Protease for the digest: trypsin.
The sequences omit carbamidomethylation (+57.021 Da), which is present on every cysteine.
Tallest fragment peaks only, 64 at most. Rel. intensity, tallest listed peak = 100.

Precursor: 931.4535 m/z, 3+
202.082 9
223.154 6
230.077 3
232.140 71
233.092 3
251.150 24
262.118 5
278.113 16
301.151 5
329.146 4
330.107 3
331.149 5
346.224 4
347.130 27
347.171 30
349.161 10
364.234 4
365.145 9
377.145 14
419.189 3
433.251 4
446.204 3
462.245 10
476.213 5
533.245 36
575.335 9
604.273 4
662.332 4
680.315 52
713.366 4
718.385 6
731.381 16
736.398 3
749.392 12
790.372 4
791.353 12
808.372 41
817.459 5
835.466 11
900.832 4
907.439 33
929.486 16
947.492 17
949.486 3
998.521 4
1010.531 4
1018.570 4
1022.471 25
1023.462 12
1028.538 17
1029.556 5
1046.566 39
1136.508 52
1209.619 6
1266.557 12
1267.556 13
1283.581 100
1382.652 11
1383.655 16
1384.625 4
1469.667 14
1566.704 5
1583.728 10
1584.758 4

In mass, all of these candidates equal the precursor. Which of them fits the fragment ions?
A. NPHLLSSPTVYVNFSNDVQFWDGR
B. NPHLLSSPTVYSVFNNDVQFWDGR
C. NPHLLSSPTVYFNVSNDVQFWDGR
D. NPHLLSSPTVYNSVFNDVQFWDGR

Option D.

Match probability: 0.99
Peak identities: 1283.581 is y10 | 232.140 is y2 | 680.315 is y5 | 1136.508 is y9 | 808.372 is y6 | 1046.566 is b10 | 533.245 is y4 | 907.439 is y7 | 347.171 is y3 | 347.130 is internal YNS-H2O | 1022.471 is y8 | 251.150 is internal HL | 1028.538 is b10-H2O | 947.492 is b9 | 1383.655 is y11 isotope | 278.113 is internal YN | 731.381 is b7-H2O | 929.486 is b9-H2O | 377.145 is internal FND | 1469.667 is y12 | 1267.556 is y10-NH3 isotope | 749.392 is b7 | 1023.462 is y8 isotope | 1266.557 is y10-NH3 | 791.353 is y6-NH3 | 1382.652 is y11 | 1583.728 is y13 | 349.161 is b3 | 462.245 is b4 | 202.082 is internal NS | 365.145 is internal YNS | 575.335 is b5 | 223.154 is internal HL-CO | 1209.619 is b11 | 301.151 is internal NSV | 1029.556 is b10-H2O isotope | 476.213 is internal VFND | 262.118 is internal FN | 1566.704 is y13-NH3 | 331.149 is b3-H2O | 1018.570 is a10 | 364.234 is internal HLL | 662.332 is b12(2+) | 329.146 is internal NDV | 790.372 is y6-H2O | 230.077 is internal ND